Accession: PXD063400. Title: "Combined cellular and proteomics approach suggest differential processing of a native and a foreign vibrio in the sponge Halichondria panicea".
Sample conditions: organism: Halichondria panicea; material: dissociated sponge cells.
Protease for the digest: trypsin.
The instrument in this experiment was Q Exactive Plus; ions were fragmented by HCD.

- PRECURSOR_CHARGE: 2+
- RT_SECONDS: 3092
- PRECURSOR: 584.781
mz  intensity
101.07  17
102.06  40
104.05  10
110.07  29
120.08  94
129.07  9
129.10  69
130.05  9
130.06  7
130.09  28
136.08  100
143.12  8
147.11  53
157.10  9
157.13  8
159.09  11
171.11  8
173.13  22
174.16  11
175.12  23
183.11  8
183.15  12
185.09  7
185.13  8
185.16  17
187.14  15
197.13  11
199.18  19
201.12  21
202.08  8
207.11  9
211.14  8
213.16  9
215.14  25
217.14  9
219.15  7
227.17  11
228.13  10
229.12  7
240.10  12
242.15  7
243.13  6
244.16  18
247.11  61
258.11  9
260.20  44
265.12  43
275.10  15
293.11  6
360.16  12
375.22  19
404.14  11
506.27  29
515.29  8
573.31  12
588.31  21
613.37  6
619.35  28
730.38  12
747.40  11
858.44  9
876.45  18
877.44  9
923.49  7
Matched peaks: 136.08: imm. Y, 129.10: y1-H2O, 147.11: y1, 260.20: y2, 265.12: a2, 102.06: a1, 506.27: y4, 130.09: y1-NH3, 619.35: y5, 375.22: y3, 876.45: y7, 101.07: imm. Q, 275.10: b2-H2O, 360.16: int. LMN(deam), 730.38: y6-H2O, 404.14: b3-NH3, 104.05: imm. M, 858.44: y7-H2O, 293.11: b2
Possible sequences:
#1 EYQELMN(deam)IK (confidence 95%)
#2 EYEQLMN(deam)IK (confidence 5%)
The order of two neighbouring residues is in doubt.
Modified residues: deamidation on N7 | Calculated mass: 1167.5482 Da | Bond coverage: 6 of 8 | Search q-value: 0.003 | Order not fixed by the main ion series: E1-Y2, Q3-E4